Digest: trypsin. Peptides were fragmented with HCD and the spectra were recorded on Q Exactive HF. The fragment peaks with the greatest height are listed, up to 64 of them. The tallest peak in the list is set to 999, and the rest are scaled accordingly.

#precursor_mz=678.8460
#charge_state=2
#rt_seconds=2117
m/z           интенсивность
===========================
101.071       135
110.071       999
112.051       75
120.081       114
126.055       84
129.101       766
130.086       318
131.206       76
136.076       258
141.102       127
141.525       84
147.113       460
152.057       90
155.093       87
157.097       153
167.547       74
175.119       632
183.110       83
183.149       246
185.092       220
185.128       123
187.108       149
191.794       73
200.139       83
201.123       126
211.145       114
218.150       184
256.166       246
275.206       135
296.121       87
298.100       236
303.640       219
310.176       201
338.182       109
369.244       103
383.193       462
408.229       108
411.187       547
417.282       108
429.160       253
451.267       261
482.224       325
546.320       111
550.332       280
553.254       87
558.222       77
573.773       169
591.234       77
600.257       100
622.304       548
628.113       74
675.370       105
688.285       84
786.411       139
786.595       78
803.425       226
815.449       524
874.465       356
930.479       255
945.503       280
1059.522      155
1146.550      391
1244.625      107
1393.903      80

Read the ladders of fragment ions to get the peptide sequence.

The uncharged mass of the precursor at m/z 678.8460 (2+) is 1355.677 Da.

Starting from water plus a proton (19.018), the y series reads from the C-terminus:
y1 175.119: +156.101 = R
y2 338.182: +163.063 = Y
y3 451.267: +113.085 = L/I
y4 550.332: +99.065 = V
y6 815.449: +265.117 = a gap that could be H + Q
y7 930.479: +115.030 = D
y8 1059.522: +129.043 = E
y9 1146.550: +87.028 = S
Taking the last y ion from MH+ leaves 210.13 = a gap that could be L/I + P

Sequence with mass gaps: (210.13 Da)SED(265.117 Da)VLYR. Leu and Ile weigh the same, so both are written L.

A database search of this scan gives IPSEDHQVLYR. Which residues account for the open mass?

IP weighs 210.137, for the gap of 210.13.
HQ weighs 265.117, for the gap of 265.117.
Peptide mass: 1355.683 Da (calculated).

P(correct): 0.99
Annotated peaks: 175.119 = y(1); 338.182 = y(2); 451.267 = y(3); 550.332 = y(4); 815.449 = y(6); 408.229 = y(6)++; 930.479 = y(7); 1059.522 = y(8); 1146.550 = y(9); 573.773 = y(9)++; 622.304 = y(10)++; 211.145 = b(2); 183.149 = a(2); 429.160 = int. PSED; 101.071 = Q immonium; 110.071 = H immonium; 136.076 = Y immonium